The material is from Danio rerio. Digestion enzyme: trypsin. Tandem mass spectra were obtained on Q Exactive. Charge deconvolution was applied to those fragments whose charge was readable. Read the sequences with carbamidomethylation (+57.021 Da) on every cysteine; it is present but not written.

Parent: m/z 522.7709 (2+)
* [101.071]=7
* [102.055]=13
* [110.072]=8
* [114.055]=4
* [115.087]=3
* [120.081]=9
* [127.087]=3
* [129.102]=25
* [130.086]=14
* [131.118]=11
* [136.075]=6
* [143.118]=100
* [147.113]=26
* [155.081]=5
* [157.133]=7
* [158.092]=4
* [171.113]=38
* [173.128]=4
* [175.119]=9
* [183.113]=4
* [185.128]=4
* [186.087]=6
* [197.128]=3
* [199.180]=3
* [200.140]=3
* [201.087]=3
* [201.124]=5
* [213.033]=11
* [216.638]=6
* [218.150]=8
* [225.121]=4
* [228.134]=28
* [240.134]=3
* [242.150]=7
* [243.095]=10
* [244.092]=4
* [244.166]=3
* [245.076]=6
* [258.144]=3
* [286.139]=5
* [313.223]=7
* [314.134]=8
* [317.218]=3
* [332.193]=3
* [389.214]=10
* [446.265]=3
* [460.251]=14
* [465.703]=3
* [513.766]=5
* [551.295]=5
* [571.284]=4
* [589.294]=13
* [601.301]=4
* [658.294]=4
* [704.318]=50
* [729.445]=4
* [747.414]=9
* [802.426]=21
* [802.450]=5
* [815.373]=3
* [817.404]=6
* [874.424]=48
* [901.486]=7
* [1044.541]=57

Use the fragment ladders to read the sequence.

The neutral mass of the precursor (m/z 522.7709, 2+) is 1043.527 Da.

For the y series, read from the C-terminus and start from water plus a proton (19.018):
y1 147.113: +128.095 = K
y2 218.150: +71.037 = A
y3 332.193: +114.043 = N
y4 389.214: +57.021 = G
y5 460.251: +71.037 = A
y6 589.294: +129.043 = E
y7 704.318: +115.024 = D
y8 817.404: +113.086 = L/I
y9 874.424: +57.020 = G
The gap from the last y ion to the whole peptide (MH+) is 170.11, which corresponds to tentatively A + V, or G + L/I, order unknown

b ladder from the N-terminus, baseline proton = 1.007:
b2 171.113: +170.106 = tentatively A + V, or G + L/I, order unknown
b3 228.134: +57.021 = G

Together the steps give [gap 170.106]GLDEAGNAK, with each open stretch written as its mass. Any L could be I.

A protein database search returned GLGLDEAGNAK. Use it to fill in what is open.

170.106: GL, 170.106 by calculation
The whole peptide comes to 1043.525 Da, against 1043.527 measured.

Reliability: very high
Peak annotations: 147.113 is y_1 | 218.150 is y_2 | 332.193 is y_3 | 389.214 is y_4 | 460.251 is y_5 | 589.294 is y_6 | 704.318 is y_7 | 817.404 is y_8 | 874.424 is y_9 | 171.113 is b_2 | 228.134 is b_3 | 129.102 is y_1-H2O | 130.086 is y_1-NH3 | 201.124 is y_2-NH3 | 571.284 is y_6-H2O | 143.118 is a_2 | 200.140 is a_3 | 513.766 is p-H2O(2+) | 158.092 is int NA-CO | 186.087 is int NA | 201.087 is int EA | 245.076 is int DE | 286.139 is int GLD | 102.055 is imm(E)